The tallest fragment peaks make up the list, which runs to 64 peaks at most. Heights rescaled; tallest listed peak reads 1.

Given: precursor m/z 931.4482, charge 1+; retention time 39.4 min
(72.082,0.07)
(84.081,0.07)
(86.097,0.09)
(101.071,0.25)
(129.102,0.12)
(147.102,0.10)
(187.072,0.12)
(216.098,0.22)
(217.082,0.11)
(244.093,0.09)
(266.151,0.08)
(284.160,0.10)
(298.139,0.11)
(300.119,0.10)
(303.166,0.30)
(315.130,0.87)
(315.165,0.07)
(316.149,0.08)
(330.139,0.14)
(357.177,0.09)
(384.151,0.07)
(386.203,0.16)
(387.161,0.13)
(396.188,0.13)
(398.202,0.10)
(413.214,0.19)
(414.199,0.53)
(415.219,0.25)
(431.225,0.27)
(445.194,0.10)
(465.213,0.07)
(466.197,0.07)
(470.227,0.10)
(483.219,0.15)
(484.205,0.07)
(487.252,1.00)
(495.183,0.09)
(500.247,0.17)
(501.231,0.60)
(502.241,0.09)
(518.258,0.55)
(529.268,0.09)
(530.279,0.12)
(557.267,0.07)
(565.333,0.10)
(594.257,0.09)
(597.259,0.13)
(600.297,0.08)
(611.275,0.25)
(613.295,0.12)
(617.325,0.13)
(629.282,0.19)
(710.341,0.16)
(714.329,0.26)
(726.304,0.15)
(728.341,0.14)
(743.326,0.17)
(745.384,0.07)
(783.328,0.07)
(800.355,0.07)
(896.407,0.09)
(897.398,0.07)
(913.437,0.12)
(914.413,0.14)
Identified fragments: 303.166 -> y3 +NGL, 431.225 -> y4 +Q, 518.258 -> y5 +S, 617.325 -> y6 +V, 745.384 -> y7 +Q, 187.072 -> b2 +GE, 315.130 -> b3 +Q, 414.199 -> b4 +V, 501.231 -> b5 +S, 743.326 -> b7 +QN, 800.355 -> b8 +G, 413.214 -> y4-H2O, 500.247 -> y5-H2O, 600.297 -> y6-NH3, 396.188 -> b4-H2O, 483.219 -> b5-H2O, 484.205 -> b5-NH3, 611.275 -> b6-H2O, 726.304 -> b7-NH3, 783.328 -> b8-NH3, 386.203 -> a4, 913.437 -> parent-H2O, 216.098 -> int. SQ, 315.165 -> int. QVS, 330.139 -> int. SQN, 357.177 -> int. EQV, 387.161 -> int. SQNG, 72.082 -> imm(V), 86.097 -> imm(L/I), 101.071 -> imm(Q)
Best hit: GEQVSQNGL
Confidence: 99%
Monoisotopic mass: 930.4407 Da
Cleavages seen: 7 of 8
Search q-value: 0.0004
Protein: Spectrin beta chain, non-erythrocytic 1 (SPTBN1, Q01082)
Position in protein: 2124-2132
Observed mass: 930.441 Da

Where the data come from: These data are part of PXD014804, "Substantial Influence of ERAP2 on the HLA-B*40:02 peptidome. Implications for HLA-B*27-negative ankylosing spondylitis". This sample is of Homo sapiens origin. Recorded for this sample: strain: HMy2.C1R transfected with HLA-B*40:02; material: B lymphoblastoid cells; extract: HLA class I-bound peptides (W6/32 immunoaffinity, acid elution). Protease digestion: not performed. Acquisition: HCD on Q Exactive.